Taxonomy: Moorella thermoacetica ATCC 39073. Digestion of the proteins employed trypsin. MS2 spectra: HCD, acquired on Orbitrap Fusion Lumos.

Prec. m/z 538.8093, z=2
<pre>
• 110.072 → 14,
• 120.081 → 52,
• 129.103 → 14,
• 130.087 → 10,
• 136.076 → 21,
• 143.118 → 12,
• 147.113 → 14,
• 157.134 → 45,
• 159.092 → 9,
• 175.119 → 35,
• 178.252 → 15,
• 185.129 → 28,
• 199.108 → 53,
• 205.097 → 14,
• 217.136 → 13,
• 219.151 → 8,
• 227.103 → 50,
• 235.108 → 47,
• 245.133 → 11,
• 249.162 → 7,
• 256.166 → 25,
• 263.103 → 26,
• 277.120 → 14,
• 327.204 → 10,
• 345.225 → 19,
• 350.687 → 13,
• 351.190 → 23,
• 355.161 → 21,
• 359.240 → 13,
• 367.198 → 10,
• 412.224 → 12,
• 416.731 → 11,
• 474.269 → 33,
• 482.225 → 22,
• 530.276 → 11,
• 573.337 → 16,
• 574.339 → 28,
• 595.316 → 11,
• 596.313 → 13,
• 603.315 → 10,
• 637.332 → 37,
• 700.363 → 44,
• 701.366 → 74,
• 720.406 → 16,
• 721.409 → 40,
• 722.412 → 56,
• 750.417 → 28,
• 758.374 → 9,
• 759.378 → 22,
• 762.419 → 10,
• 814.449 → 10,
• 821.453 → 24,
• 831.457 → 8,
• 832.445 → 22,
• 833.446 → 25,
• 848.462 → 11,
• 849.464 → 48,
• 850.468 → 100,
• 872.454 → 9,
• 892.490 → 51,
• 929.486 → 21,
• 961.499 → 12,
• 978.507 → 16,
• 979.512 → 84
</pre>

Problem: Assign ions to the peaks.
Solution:
- 175.119: y_1
- 359.240: y_3
- 474.269: y_4
- 637.332: y_5
- 750.417: y_6
- 821.453: y_7
- 892.490: y_8
- 185.129: b_2
- 256.166: b_3
- 327.204: b_4
- 831.457: b_8
- 367.198: y_6-NH3 2+
- 700.363: b_7-H2O
- 157.134: a_2
- 136.076: immonium Y

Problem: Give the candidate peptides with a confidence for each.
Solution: ALAALYDLAR (secure, 99%)

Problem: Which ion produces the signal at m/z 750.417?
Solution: The peak at m/z 750.417 comes from y_6, that is, the last 6 residues (LYDLAR), charge 1+.

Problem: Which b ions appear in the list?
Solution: b2, b3, b4 and b8.